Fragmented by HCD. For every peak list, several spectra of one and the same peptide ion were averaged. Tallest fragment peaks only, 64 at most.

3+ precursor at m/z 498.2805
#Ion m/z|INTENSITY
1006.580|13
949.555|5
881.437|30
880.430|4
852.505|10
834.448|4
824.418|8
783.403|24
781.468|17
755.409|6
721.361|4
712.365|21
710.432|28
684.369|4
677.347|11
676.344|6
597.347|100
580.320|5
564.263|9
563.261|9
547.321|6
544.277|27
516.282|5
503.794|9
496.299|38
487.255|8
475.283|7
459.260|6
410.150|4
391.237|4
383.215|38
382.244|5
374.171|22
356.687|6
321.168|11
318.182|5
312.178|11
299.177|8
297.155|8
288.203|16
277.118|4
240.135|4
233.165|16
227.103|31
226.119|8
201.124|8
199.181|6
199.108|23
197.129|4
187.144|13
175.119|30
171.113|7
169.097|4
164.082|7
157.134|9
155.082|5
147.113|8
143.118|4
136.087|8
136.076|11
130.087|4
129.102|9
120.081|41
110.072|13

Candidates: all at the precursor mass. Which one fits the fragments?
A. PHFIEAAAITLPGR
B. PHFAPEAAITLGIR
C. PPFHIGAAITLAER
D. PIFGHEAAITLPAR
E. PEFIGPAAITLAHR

PEFIGPAAITLAHR (E).

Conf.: confident, 99%
Annotated peaks: imm(H) = 110.072, imm(F) = 120.081, int. IG-CO = 143.118, int. GP = 155.082, int. PA = 169.097, int. IG = 171.113, y1 = 175.119, a2 = 199.108, int. GPA = 226.119, b2 = 227.103, int. PAA = 240.135, int. EF = 277.118, int. GPAA = 297.155, y5(2+) = 299.177, y2 = 312.178, int. FIG = 318.182, b3 = 374.171, y3 = 383.215, y7(2+) = 391.237, a4 = 459.260, y9(2+) = 475.283, b4 = 487.255, y4 = 496.299, y10(2+) = 503.794, a5 = 516.282, b5 = 544.277, y5-NH3 = 580.320, y5 = 597.347, a7 = 684.369, y6 = 710.432, b7 = 712.365, a8 = 755.409, y7 = 781.468, b8 = 783.403, y8 = 852.505, y9 = 949.555, y10 = 1006.580